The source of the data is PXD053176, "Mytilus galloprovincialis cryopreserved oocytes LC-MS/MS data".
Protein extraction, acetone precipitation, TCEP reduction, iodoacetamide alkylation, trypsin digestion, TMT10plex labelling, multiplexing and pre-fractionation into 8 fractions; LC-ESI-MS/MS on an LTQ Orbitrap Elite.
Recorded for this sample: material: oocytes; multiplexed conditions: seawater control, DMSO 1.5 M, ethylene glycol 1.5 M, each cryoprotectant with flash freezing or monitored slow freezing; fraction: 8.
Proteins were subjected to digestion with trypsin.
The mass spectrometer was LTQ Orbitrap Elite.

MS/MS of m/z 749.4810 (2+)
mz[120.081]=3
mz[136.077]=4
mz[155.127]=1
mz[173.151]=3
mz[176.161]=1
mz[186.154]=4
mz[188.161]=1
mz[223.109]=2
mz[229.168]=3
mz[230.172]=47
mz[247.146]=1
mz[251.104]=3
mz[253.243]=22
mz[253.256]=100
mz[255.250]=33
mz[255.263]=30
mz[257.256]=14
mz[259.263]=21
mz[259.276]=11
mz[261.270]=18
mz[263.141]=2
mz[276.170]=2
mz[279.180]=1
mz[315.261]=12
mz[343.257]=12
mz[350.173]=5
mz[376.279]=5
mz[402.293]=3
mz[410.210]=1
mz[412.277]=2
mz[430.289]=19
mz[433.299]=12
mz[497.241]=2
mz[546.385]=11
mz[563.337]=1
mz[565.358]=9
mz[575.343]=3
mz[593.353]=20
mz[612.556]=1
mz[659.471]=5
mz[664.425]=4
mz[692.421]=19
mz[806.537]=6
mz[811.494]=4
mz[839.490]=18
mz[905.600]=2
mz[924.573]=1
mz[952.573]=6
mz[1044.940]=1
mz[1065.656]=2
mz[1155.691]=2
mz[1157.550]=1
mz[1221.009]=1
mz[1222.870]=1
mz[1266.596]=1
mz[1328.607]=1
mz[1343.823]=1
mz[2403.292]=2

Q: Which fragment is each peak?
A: 376.279 y1, 433.299 y2, 546.385 y3, 659.471 y4, 806.537 y5, 905.600 y6, 1155.691 y8, 343.257 b1, 430.289 b2, 593.353 b3, 692.421 b4, 839.490 b5, 952.573 b6, 1065.656 b7, 412.277 b2-H2O, 575.343 b3-H2O, 315.261 a1, 402.293 a2, 565.358 a3, 664.425 a4, 811.494 a5, 350.173 int(SYV), 410.210 int(YVF), 497.241 int(SYVF), 120.081 imm. F, 136.077 imm. Y, 230.172 cleaved tag

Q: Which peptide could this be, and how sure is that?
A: [+229.1629]-LSYVFIIGK[+229.1629] - 99%

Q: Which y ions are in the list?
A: y1, y2, y3, y4, y5, y6 and y8.

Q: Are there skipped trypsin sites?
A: It has none.